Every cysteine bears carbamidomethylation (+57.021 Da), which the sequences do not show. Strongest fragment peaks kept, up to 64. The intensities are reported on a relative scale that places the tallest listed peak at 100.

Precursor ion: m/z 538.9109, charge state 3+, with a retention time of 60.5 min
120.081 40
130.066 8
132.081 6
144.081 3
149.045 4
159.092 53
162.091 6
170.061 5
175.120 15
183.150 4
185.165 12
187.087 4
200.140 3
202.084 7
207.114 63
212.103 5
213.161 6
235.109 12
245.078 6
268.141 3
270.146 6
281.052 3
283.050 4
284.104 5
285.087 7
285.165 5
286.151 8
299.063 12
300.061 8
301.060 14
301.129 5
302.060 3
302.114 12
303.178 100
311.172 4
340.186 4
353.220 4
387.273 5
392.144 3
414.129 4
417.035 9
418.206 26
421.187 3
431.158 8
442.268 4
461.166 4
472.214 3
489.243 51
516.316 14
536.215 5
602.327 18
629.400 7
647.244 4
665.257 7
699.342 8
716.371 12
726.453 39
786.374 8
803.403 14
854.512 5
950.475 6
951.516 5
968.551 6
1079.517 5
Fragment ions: 120.081 immonium F | 159.092 immonium W | 175.120 y1 | 202.084 int. SN | 207.114 a2 | 235.109 b2 | 245.078 int. DE | 285.165 y2-H2O | 286.151 y2-NH3 | 302.114 int. WD | 303.178 y2 | 392.144 int. DEF | 418.206 y3 | 421.187 b3 | 431.158 int. WDE | 472.214 y4-NH3 | 489.243 y4 | 536.215 b4 | 602.327 y5 | 647.244 b5-H2O | 665.257 b5 | 699.342 y6-NH3 | 716.371 y6 | 786.374 y7-NH3 | 803.403 y7 | 950.475 y8 | 1079.517 y9
Candidate: SFWDEFSNLADQR
ID confidence: very strong, 99%
Alternatives: n/a
Calculated monoisotopic mass: 1613.7110 Da; Precursor error: -0.1 ppm; Stretches of unproven order: S1-F2

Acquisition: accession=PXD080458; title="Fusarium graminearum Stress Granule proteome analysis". Organism: Fusarium graminearum. Recorded for this sample: extract: stress granule-enriched fraction. Digestion: trypsin. Instrument: Q Exactive.